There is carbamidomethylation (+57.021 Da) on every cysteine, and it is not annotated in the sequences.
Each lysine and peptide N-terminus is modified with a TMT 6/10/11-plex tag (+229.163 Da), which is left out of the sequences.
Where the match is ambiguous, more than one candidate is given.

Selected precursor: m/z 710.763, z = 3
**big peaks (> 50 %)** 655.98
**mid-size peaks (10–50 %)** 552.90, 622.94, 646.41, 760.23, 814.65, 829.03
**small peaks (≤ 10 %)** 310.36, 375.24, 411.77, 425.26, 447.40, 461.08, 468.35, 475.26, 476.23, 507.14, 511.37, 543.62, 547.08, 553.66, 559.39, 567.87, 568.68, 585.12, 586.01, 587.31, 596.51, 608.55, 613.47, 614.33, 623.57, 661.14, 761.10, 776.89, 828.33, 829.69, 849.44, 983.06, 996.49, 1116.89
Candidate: KYVATLGVEVHPLVF (99%)
Chemical formula: C97[13C]8H166N20[15N]2O24 | Calculated monoisotopic mass: 2129.2654 Da | Intensity explained: 74% | Protein match: GTP-binding nuclear protein Ran (RAN, P62826) | Observed mass: 2129.267 Da | Peptide ends: one end was not made by the enzyme | Residues the ladder does not order: K1-V3, A4-T5, E9-V10
Matched peaks:
425.26 b3(2+)
475.26 y4
511.37 b5(2+)
552.90 b11(3+)
567.87 b6(2+)
585.12 b12(3+)
596.51 b7(2+)
622.94 b13(3+)
646.41 b8(2+)
655.98 b14(3+)
760.23 b10(2+)
828.33 b11(2+)
996.49 y9

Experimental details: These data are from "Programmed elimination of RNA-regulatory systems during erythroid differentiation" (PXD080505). Species listed for the study: Homo sapiens and Mus musculus. The protease here was trypsin. Ions fragmented via CID. MS2 resolution: low (0.5 m/z tolerance).